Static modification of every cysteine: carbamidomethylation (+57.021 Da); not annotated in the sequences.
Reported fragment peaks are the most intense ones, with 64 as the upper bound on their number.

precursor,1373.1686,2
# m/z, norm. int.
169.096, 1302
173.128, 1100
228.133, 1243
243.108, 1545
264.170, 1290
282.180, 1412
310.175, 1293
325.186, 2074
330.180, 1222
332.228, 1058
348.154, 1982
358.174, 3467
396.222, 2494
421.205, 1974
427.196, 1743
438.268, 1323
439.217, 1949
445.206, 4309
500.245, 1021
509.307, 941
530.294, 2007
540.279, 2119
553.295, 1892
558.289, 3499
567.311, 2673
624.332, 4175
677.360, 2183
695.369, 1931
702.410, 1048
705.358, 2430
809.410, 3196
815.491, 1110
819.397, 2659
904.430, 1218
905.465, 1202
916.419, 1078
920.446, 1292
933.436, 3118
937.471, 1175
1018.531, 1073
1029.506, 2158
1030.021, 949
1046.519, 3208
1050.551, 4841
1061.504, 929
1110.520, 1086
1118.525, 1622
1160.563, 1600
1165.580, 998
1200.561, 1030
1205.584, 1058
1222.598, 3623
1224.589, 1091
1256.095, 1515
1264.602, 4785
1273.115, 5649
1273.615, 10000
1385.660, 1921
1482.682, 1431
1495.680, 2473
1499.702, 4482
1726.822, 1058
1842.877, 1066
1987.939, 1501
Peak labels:
310.175	y2
439.217	y3
567.311	y4
695.369	y5
809.410	y6
937.471	y7
1050.551	y8
1165.580	y9
1222.598	y10
1385.660	y11
1499.702	y12
1726.822	y14
1987.939	y16
1224.589	y20 2+
1273.115	y21 2+
558.289	b5
905.465	b8
421.205	y3-H2O
677.360	y5-H2O
920.446	y7-NH3
1205.584	y10-NH3
1482.682	y12-NH3
1264.602	y21-NH3 2+
540.279	b5-H2O
173.128	a2
530.294	a5
228.133	NI internal
243.108	QN internal
348.154	PYS internal
358.174	PPY internal
445.206	PPYS internal
500.245	NQKE internal
705.358	PPYSLF internal
1273.615	y21 2+ 13C
Proposed sequence: VTPPYSLFNNINYGDLQNQKEYK (high)
Formula: C125H185N31O39; Matched intensity: 63%; From protein: Surface antigen (D15) (Fjoh_1690, A5FJ90); Position in protein: 633-655; Organism: Flavobacterium johnsoniae; Neutral mass: 2744.323 Da; Order taken from the database: V1-T2, P4-Y5, S6-L7, N10-I11, Y22-K23

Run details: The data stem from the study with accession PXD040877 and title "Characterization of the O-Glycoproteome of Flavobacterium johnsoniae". Organism: Flavobacterium johnsoniae UW101. Sample conditions: strain: UW101; material: soluble fraction; extract: SDS-PAGE gel bands, trypsin digest. The protein sample was treated with trypsin for digestion. The experiment used Orbitrap Fusion Lumos as its mass spectrometer.